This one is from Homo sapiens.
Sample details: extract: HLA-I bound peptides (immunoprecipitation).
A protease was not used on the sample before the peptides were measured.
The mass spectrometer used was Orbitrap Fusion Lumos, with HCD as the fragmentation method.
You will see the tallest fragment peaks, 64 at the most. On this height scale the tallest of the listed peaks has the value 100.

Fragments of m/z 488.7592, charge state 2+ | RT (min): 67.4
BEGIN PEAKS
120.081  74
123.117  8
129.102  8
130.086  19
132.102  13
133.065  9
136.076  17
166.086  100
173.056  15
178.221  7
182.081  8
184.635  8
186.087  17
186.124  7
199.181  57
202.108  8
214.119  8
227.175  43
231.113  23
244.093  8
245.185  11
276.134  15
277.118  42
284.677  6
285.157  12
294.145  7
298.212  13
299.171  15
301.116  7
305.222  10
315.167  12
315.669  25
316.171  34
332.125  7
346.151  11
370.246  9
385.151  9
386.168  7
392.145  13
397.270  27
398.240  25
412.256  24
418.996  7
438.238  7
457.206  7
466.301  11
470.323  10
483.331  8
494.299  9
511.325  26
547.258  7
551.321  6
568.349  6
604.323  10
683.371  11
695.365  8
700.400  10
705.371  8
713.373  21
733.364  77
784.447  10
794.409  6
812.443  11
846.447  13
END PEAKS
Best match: ILANVGDQF
Conf.: 99%
Mods: none; Formula: C44H69N11O14; Explained intensity: 54%; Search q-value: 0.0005; Protein match: Lysine-specific demethylase 3B (KDM3B, Q7LBC6); Position in protein: 990-998; Species: Homo sapiens
Matched peaks: 166.086 is y1; 120.081 is imm. F; 199.181 is a2; 227.175 is b2; 277.118 is y2-NH3; 511.325 is b5; 398.240 is int. LANV; 412.256 is b4; 186.087 is int. AN; 299.171 is int. LAN; 276.134 is y2-H2O; 173.056 is int. GD; 298.212 is b3; 392.145 is y3-NH3; 285.157 is int. ANV; 683.371 is b7; 494.299 is b5-NH3; 214.119 is int. NV; 483.331 is a5; 244.093 is int. DQ; 186.124 is int. NV-CO; 386.168 is int. NVGD; 301.116 is int. GDQ; 294.145 is y2; 568.349 is b6; 551.321 is b6-NH3; 794.409 is b8-NH3